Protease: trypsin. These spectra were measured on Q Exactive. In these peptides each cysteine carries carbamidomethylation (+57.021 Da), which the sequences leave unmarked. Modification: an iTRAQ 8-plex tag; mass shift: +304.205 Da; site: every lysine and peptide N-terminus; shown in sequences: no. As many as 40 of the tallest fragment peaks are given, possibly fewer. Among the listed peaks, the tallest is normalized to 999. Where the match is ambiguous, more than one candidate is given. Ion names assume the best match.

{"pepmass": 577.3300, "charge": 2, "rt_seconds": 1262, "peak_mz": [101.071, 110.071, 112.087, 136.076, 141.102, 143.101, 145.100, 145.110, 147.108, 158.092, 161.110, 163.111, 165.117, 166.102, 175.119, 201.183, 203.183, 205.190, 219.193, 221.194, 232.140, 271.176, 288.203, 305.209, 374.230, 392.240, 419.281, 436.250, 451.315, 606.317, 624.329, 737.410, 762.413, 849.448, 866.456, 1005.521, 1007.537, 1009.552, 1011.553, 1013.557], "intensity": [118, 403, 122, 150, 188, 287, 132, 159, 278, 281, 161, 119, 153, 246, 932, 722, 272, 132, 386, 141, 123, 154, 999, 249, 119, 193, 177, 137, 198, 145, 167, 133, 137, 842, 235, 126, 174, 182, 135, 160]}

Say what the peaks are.
175.119 → y1
288.203 → y2
762.413 → y6
392.240 → b1
624.329 → b3
737.410 → b4
866.456 → b5
158.092 → y1-NH3
271.176 → y2-NH3
606.317 → b3-H2O
112.087 → imm(R-NH3)
305.209 → intact tag

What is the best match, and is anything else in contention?
SMTLEIR (99%)

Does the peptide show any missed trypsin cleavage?
No site was missed.